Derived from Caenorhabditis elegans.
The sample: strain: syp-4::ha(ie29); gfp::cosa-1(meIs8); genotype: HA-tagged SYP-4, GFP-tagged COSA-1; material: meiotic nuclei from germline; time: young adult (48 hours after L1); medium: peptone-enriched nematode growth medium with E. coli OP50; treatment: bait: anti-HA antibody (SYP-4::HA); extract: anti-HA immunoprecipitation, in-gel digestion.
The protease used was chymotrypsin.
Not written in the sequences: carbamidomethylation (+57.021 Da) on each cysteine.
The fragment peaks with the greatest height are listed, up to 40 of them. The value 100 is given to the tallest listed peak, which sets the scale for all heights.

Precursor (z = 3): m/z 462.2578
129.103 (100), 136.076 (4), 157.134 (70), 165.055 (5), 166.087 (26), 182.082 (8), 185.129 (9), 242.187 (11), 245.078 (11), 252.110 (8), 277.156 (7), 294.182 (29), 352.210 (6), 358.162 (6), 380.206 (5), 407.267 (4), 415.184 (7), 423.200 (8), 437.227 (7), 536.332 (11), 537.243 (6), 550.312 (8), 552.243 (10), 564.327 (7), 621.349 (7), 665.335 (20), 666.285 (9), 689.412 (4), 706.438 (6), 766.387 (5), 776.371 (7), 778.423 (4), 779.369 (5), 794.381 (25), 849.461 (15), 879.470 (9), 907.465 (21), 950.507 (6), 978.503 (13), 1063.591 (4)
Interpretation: AIKNHGLDEIKF
Probability: 99%
Other contenders: none in contention
Modified residues: none
Elemental formula: C63H101N17O18
Explained intensity: 44%
Bond coverage: 7 of 11
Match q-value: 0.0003
Species: Caenorhabditis elegans
Measured neutral mass: 1383.752 Da
Residues the ladder does not order: A1-I2, K3-H5, L7-D8
Fragment assignments:
129.103 100 unknown
136.076 4 unknown
157.134 70 a2
165.055 5 unknown
166.087 26 y1
182.082 8 unknown
185.129 9 b2
242.187 11 unknown
245.078 11 unknown
252.110 8 unknown
277.156 7 y2-NH3
294.182 29 y2
352.210 6 unknown
358.162 6 int(LDE)
380.206 5 int(KNH)
407.267 4 y3
415.184 7 int(GLDE)
423.200 8 int(HGLD)
437.227 7 int(KNHG)
536.332 11 a5
537.243 6 unknown
550.312 8 unknown
552.243 10 unknown
564.327 7 b5
621.349 7 b6
665.335 20 unknown
666.285 9 unknown
689.412 4 unknown
706.438 6 unknown
766.387 5 unknown
776.371 7 unknown
778.423 4 unknown
779.369 5 unknown
794.381 25 unknown
849.461 15 b8
879.470 9 unknown
907.465 21 unknown
950.507 6 a9
978.503 13 b9
1063.591 4 unknown